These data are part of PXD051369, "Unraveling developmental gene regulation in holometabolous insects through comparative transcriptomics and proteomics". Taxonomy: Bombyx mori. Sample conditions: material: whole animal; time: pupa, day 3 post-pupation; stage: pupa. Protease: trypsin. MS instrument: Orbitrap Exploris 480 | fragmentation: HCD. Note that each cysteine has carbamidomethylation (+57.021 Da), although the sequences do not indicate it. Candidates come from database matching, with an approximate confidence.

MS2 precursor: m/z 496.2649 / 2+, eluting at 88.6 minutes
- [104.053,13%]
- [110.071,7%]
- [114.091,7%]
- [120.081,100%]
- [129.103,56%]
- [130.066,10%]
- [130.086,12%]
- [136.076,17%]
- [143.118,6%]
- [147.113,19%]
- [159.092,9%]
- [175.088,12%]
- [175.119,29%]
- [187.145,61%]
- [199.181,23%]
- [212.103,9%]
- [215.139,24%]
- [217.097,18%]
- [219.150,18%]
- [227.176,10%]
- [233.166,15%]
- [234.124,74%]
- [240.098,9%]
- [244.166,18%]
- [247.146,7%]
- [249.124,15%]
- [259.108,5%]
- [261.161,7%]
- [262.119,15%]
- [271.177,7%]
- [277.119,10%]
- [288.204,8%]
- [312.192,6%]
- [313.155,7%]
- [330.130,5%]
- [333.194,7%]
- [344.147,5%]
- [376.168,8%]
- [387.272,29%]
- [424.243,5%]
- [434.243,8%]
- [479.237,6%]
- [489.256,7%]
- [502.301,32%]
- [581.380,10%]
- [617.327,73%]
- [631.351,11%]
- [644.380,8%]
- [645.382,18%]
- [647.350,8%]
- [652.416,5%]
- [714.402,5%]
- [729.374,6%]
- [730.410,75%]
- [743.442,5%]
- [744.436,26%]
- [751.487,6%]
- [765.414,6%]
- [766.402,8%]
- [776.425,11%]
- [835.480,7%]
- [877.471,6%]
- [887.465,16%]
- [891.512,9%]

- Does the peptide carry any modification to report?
  The answer is no.

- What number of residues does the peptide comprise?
  8 residues in total.

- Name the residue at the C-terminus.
  The residue is arginine (R).

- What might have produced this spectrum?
  NFIDDVIR (confident, 99%)

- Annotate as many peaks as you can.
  [(120.08, "imm(F)"), (175.12, "y1"), (233.17, "FI-CO internal"), (234.12, "a2"), (261.16, "FI internal"), (262.12, "b2"), (271.18, "y2-NH3"), (288.20, "y2"), (330.13, "DDV internal"), (344.15, "IDD internal"), (387.27, "y3"), (502.30, "y4"), (617.33, "y5"), (730.41, "y6"), (877.47, "y7")]

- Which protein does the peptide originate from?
  Yellow-f2 (H9B426), residues 75 to 82; number of other genes with the same peptide: 2.

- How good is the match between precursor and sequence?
  The calculated value is m/z 496.2640, and the resulting error is +1.8 ppm.

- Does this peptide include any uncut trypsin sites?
  Missed cleavages: none.

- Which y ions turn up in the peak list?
  y1, y2, y3, y4, y5, y6 and y7.